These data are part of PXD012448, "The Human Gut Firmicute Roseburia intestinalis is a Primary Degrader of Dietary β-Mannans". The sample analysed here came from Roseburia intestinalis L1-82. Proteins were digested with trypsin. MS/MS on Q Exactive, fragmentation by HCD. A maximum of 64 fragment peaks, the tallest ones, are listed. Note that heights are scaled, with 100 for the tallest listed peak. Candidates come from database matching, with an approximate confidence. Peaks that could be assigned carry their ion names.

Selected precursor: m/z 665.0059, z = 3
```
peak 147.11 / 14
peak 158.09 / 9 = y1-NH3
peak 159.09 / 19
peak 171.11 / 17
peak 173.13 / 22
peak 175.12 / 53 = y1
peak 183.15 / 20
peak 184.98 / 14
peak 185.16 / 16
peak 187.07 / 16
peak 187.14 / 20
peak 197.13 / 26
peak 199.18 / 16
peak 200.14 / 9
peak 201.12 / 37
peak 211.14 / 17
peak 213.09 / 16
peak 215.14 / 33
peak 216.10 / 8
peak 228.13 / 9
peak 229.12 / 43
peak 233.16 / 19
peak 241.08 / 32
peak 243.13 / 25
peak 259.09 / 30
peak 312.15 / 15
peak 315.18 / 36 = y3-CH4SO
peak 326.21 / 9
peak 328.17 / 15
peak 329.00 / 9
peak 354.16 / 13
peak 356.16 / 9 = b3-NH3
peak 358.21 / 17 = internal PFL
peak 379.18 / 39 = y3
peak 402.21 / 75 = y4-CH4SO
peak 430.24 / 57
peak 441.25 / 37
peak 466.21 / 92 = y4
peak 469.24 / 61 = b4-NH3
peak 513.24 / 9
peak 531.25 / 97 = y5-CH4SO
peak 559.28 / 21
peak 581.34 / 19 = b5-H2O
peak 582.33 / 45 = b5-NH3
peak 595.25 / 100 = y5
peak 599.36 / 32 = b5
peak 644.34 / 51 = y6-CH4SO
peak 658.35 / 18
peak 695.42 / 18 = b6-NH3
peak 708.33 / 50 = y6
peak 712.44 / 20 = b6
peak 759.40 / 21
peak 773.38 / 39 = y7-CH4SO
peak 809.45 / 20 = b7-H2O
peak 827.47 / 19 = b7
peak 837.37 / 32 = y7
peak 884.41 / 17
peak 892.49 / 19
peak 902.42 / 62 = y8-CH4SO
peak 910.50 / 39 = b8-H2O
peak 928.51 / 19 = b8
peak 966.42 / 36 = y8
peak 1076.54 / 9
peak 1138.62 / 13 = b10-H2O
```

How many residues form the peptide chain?
The peptide is 17 residues long.

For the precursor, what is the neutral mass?
Take the m/z, subtract 1.00728, multiply what remains by 3, and you get 1991.996 Da.

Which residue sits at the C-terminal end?
Arginine (R)

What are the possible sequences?
QPFLLIDTVEELESGM[+15.9949]R
Estimated confidence: 99%

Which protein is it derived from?
3-hydroxyacyl-[acyl-carrier-protein] dehydratase (fabZ, C7G5K8), residues 38 to 54.

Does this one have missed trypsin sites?
No missed cleavages.

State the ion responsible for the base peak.
The identity of the m/z 595.25 peak is y5: the last 5 residues (ESGMR), charge 1+.

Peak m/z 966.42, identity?
m/z 966.42 is assigned as y8, that is, the last 8 residues (EELESGMR), charge 1+.